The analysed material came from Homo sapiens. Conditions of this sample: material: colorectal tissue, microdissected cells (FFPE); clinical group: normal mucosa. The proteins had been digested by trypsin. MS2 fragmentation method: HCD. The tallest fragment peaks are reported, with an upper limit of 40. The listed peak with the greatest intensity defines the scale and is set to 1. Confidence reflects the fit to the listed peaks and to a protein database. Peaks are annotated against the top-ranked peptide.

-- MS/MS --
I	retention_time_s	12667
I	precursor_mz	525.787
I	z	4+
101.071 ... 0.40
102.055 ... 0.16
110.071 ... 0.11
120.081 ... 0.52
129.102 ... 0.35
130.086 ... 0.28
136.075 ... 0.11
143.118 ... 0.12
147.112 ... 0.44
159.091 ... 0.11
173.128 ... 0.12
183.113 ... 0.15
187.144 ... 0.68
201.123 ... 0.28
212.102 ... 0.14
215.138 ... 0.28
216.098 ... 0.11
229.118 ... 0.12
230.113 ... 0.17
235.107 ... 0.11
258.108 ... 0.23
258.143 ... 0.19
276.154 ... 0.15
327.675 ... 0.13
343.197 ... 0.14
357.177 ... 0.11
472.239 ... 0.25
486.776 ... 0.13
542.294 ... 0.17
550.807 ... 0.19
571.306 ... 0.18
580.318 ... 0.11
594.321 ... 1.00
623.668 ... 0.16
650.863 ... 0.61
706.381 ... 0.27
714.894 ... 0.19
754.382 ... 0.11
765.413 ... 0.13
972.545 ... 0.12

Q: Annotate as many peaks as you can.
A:
594.32  y10^2
187.14  a2
650.86  y11^2
147.11  y1
101.07  Imm-Q
129.10  y1-18
130.09  y1-17
201.12  internal-VT
215.14  b2
706.38  y12-17^2
472.24  b4
258.11  internal-QE
258.14  y2-18
714.89  y12^2
550.81  y9^2
571.31  b5
542.29  y9-17^2
230.11  internal-TQ
102.06  Imm-E
276.15  y2
183.11  internal-VT-18
212.10  internal-TQ-18
343.20  b3
486.78  y8^2
765.41  y13^2
173.13  internal-VT-28
229.12  internal-EV
972.55  y8
216.10  internal-SQ
357.18  internal-QEV

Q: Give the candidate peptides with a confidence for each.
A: TLQEVTQLSQEAQRIVEK
Match probability: 0.99

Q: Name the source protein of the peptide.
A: Trifunctional enzyme subunit alpha, mitochondrial (HADHA, P40939), residues 112 to 129.

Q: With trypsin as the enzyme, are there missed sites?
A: 1: after R14.

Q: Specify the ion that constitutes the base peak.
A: Ion y10^2 is the peak at m/z 594.321: the last 10 residues (SQEAQRIVEK), charge 2+.

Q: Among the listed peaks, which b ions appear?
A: b2, b3, b4 and b5.